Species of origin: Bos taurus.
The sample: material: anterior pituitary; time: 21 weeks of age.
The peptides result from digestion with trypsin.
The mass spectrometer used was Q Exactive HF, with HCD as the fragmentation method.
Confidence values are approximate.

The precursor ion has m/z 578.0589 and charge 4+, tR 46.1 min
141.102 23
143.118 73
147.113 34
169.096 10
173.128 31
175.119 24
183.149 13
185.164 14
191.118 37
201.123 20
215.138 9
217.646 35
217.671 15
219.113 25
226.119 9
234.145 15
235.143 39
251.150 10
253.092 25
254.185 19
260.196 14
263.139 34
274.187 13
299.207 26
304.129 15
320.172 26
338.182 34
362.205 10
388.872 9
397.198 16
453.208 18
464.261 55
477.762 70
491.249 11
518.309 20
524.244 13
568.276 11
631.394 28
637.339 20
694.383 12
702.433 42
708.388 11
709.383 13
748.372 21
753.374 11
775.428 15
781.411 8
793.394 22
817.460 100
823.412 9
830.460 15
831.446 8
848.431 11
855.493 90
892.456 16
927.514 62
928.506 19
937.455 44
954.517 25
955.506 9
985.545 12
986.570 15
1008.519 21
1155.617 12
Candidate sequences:
- [+57.0215]-GPAREPQVYVLDPPKEELSK	30%
- GPARE[+57.0215]PQVYVLDPPKEELSK	5%
The doubt is over which residue is modified.
Measured neutral mass: 2308.206 Da
What each peak is, taking the likeliest candidate: y1 147.113, y2 234.145, b7++ 397.198, y8++ 464.261, b5 568.276, y12++ 709.383, b7 793.394, y7 830.460, b8 892.456, y8 927.514, y10 1155.617